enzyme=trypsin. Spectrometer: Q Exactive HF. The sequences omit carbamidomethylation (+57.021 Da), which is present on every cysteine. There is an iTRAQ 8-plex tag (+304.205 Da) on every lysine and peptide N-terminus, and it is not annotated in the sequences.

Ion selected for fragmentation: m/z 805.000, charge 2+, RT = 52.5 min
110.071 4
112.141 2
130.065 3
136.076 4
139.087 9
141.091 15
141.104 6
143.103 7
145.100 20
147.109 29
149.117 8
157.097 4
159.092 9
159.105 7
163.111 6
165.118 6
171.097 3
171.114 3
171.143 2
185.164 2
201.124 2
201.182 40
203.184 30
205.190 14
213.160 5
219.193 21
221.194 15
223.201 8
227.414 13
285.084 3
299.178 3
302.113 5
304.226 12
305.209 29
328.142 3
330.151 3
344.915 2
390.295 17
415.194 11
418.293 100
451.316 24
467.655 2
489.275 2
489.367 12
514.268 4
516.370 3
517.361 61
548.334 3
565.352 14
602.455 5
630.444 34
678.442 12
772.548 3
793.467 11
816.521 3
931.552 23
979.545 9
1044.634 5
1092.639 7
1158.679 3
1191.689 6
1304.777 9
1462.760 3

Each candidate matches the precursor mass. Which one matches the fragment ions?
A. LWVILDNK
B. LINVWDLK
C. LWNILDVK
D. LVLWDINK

D: LVLWDINK. b and y ion matches: 8 for A, 4 for B, 4 for C and 14 for D.

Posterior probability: 0.99
Peak identities:
451.316 y1
565.352 y2
678.442 y3
793.467 y4
979.545 y5
1092.639 y6
1191.689 y7
418.293 b1
517.361 b2
630.444 b3
816.521 b4
931.552 b5
1044.634 b6
1158.679 b7
548.334 y2-NH3
390.295 a1
489.367 a2
602.455 a3
185.164 internal-VL-CO
213.160 internal-VL
302.113 internal-WD
415.194 internal-LWD
159.092 imm W
305.209 intact tag